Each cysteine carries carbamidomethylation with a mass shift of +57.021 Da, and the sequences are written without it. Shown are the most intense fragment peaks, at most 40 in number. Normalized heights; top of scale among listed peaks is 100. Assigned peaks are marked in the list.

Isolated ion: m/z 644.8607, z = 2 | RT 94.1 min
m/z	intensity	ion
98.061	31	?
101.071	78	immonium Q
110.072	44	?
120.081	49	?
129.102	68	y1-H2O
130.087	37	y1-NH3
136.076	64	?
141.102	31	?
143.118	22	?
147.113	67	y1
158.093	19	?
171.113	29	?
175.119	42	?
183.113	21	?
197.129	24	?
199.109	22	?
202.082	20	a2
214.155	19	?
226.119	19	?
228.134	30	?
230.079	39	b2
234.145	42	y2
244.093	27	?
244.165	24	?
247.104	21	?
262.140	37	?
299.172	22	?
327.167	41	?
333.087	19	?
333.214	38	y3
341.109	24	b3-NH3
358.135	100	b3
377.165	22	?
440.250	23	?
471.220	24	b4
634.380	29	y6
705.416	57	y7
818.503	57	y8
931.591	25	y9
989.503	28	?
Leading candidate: NDQLLASTIVSK
Estimated probability: 99%
Other possibilities: none in contention
Modifications: none
Formula: C55H97N15O20
Error: +2.6 ppm
Intensity explained: 49%
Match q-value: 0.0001
Source protein: Integrin alpha ina-1 (ina-1, Q03600)
Location: 121-132
Observed mass: 1287.707 Da

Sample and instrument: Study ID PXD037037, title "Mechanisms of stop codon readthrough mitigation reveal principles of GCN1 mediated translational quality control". Species listed for the study: Caenorhabditis elegans and Homo sapiens. Proteolysis: trypsin. Which instrument and fragmentation? Q Exactive HF and HCD.